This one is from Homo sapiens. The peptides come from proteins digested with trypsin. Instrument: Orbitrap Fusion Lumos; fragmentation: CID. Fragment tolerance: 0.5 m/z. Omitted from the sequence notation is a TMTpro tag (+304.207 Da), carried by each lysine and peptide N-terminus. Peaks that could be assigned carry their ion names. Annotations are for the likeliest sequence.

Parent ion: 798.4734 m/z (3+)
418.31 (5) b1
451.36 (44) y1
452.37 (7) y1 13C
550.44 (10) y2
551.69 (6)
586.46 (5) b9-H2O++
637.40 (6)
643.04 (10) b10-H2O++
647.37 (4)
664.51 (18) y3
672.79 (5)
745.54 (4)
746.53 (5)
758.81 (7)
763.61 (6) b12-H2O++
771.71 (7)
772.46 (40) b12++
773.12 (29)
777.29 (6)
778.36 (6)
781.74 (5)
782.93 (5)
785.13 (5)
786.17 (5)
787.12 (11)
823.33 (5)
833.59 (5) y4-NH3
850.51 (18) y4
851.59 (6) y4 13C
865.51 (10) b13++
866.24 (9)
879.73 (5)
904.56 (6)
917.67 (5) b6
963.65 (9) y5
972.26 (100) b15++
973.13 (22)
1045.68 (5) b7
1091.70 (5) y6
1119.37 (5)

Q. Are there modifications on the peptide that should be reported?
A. Nope.

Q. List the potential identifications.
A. ILLGSEQGSLQLWNVK (confidence 99%)